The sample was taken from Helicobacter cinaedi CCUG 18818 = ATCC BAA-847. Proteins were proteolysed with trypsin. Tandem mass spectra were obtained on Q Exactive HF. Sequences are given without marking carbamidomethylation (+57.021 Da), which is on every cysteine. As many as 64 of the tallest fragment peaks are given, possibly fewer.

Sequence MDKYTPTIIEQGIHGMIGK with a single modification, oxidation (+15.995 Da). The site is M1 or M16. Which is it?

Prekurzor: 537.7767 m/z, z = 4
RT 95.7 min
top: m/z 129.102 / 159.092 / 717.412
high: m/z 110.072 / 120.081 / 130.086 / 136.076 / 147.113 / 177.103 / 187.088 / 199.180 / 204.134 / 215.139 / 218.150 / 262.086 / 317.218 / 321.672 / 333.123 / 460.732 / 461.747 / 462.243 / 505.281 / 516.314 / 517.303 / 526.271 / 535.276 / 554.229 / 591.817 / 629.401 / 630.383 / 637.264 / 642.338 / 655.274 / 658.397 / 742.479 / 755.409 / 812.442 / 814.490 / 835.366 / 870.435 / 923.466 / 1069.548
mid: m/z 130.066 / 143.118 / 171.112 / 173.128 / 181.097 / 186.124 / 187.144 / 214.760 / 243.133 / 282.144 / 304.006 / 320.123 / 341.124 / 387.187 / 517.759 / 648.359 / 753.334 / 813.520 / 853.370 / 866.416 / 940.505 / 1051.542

A modification at M1 accounts for y11++ at 591.817, y6 at 642.338 and b5 at 655.274, whereas one at M16 does not. The answer is M1, corresponding to M(ox)DKYTPTIIEQGIHGMIGK.

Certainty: 0.99
Marked peaks: imm H (110.072), y1-H2O (129.102), y1-NH3 (130.086), imm Y (136.076), int(GI-CO) (143.118), y1 (147.113), int(GI) (171.112), y2-H2O (186.124), int(TI-CO) (187.144), y2 (204.134), int(TI) (215.139), int(IE) (243.133), y3 (317.218), y6++ (321.672), y9-NH3++ (462.243), y5 (505.281), y10-H2O++ (526.271), y10++ (535.276), b4 (554.229), y11++ (591.817), b5-H2O (637.264), y6 (642.338), y12++ (648.359), b5 (655.274), y8 (812.442), b7-H2O (835.366), b7 (853.370), y9-NH3 (923.466), y9 (940.505), y10-H2O (1051.542), y10 (1069.548)